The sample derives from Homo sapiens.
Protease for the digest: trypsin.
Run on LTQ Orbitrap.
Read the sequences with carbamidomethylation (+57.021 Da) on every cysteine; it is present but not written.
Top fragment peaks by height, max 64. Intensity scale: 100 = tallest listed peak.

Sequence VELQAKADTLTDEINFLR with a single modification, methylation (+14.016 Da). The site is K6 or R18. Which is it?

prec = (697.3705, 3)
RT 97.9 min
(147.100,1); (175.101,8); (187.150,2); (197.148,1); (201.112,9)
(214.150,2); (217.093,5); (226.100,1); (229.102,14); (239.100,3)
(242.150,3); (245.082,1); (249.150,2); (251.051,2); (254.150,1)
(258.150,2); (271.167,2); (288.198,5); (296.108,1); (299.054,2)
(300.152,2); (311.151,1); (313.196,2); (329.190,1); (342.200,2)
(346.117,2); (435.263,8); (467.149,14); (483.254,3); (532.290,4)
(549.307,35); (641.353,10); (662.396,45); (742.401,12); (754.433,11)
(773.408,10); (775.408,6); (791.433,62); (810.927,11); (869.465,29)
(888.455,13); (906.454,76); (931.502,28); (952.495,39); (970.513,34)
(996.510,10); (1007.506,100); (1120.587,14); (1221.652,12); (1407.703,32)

Answer: K6 (VELQAK[+14.0157]ADTLTDEINFLR). Localization to K6 is in line with y6 at 791.433, y7 at 906.454 and y8 at 1007.506; localization to R18 is not.

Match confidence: 0.90
What each peak is: LQ internal at 242.150 | y2 at 288.198 | b3 at 342.200 | y3 at 435.263 | y4-17 at 532.290 | y4 at 549.307 | y5 at 662.396 | b7 at 754.433 | y13^2 at 775.408 | y6 at 791.433 | y14^2 at 810.927 | b8 at 869.465 | y7-18 at 888.455 | y7 at 906.454 | y16^2 at 931.502 | b9-18 at 952.495 | b9 at 970.513 | y8 at 1007.506 | y9 at 1120.587 | y10 at 1221.652 | y12 at 1407.703